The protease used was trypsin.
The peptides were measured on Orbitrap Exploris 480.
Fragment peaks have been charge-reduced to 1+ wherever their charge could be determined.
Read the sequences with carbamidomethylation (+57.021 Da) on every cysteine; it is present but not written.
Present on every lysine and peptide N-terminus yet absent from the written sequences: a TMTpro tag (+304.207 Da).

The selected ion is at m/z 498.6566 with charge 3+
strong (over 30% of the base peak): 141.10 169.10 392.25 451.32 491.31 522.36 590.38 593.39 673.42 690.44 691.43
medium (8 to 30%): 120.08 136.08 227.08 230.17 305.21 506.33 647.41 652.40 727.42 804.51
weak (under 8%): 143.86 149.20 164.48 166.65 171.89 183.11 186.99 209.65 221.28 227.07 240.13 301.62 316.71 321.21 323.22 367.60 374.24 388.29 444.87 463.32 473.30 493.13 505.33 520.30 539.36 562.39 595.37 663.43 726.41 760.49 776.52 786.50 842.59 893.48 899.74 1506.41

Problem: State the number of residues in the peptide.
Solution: Number of residues: 9.

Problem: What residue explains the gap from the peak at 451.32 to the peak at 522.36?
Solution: Gap 71.04: alanine (A), residue mass 71.04.

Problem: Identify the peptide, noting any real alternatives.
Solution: SVVTLPAAK
Match probability: 99%

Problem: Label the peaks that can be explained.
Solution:
ion	m/z
b4-H2O	673.42
y2	522.36
y4	690.44
b4	691.43
b2	491.31
b3	590.38
y3	593.39
y1	451.32
int. PA-CO	141.10
int. PA	169.10
b1	392.25
b5	804.51
whole tag	305.21
a2	463.32
b2-H2O	473.30
b5-H2O	786.50
a4	663.43
int. PAA	240.13
a5	776.52
a3	562.39
y2-NH3	505.33